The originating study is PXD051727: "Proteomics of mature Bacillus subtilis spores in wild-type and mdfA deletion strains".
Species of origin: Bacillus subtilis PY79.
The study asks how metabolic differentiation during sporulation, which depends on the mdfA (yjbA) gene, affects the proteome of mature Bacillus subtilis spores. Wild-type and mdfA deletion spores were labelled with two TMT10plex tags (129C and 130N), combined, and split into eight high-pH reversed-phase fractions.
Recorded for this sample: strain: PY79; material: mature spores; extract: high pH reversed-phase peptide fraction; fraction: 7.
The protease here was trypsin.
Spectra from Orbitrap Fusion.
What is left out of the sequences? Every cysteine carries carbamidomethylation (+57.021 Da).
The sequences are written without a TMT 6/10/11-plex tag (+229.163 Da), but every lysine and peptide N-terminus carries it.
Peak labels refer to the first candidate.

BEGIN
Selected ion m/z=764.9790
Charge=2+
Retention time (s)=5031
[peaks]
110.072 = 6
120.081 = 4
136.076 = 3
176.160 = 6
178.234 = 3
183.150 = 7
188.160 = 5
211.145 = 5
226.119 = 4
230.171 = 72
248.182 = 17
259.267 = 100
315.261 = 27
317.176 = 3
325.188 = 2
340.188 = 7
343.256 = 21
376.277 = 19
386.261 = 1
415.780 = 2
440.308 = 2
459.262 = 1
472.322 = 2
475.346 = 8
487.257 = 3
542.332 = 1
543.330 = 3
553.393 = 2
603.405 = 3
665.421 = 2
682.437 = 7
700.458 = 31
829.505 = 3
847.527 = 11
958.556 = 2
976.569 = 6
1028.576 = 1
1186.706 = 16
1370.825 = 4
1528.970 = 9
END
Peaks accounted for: 376.28 is y_1 +K; 475.35 is y_2 +V; 603.41 is y_3 +Q; 700.46 is y_4 +P; 847.53 is y_5 +F; 976.57 is y_6 +E; 1186.71 is y_8 +PI; 343.26 is b_1 +I; 440.31 is b_2 +P; 553.39 is b_3 +I; 682.44 is b_4 +E; 829.51 is b_5 +F; 958.56 is y_6-H2O; 315.26 is a_1; 325.19 is PQV internal; 340.19 is PIE internal; 487.26 is PIEF internal; 120.08 is immonium F; 230.17 is cleaved tag
Peptide matches:
1) IPIEFPQVK (confidence 99%)
Modifications: only the fixed ones; Calculated mass: 1527.9430 Da; Precursor error: +0.3 ppm; Intensity explained: 57%; Backbone bonds with an ion: 8 of 8; From protein: Transcriptional dual regulator GltC (gltC, P20668); Position in protein: 257-265; Neutral mass: 1527.943 Da